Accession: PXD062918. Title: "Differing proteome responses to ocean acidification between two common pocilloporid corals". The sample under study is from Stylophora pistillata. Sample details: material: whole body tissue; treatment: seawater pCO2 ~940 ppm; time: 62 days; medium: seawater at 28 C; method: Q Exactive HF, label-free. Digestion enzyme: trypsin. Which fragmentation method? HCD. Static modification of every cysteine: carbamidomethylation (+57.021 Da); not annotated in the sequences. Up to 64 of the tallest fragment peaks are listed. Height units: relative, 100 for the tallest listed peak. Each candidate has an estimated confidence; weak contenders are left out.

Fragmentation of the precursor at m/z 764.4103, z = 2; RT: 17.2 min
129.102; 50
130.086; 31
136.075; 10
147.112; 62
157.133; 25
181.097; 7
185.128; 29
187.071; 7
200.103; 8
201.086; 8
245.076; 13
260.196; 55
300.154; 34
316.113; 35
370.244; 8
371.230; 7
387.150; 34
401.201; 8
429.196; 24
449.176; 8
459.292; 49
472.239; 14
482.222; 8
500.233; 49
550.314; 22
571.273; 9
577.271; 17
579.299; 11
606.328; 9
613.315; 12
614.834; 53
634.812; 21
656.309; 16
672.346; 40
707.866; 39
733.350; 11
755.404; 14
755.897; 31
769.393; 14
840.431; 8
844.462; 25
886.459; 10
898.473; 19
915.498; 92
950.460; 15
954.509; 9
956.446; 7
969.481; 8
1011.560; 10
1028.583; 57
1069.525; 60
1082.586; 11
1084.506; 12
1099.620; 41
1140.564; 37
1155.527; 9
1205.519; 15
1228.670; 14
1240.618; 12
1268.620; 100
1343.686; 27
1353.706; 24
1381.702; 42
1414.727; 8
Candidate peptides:
#1 IADEAIANRDAQLK: 50%
#2 IADEAIANRDAQIK: 50%
Neutral mass: 1526.806 Da
Identified fragments, taking the likeliest candidate:
* 147.112 = y1
* 260.196 = y2
* 459.292 = y4
* 844.462 = y7
* 915.498 = y8
* 1028.583 = y9
* 1099.620 = y10
* 550.314 = y10(2+)
* 1228.670 = y11
* 614.834 = y11(2+)
* 1343.686 = y12
* 672.346 = y12(2+)
* 1414.727 = y13
* 707.866 = y13(2+)
* 185.128 = b2
* 300.154 = b3
* 429.196 = b4
* 500.233 = b5
* 613.315 = b6
* 1069.525 = b10
* 1140.564 = b11
* 1268.620 = b12
* 634.812 = b12(2+)
* 1381.702 = b13
* 129.102 = y1-H2O
* 130.086 = y1-NH3
* 370.244 = y3-H2O
* 371.230 = y3-NH3
* 898.473 = y8-NH3
* 1011.560 = y9-NH3
* 1082.586 = y10-NH3
* 482.222 = b5-H2O
* 157.133 = a2
* 401.201 = a4
* 472.239 = a5
* 1240.618 = a12
* 1353.706 = a13
* 755.404 = p-H2O(2+)
* 755.897 = p-NH3(2+)
* 187.071 = int(AD)
* 200.103 = int(AQ)
* 201.086 = int(EA)
* 245.076 = int(DE)
* 316.113 = int(ADE)
* 387.150 = int(ADEA)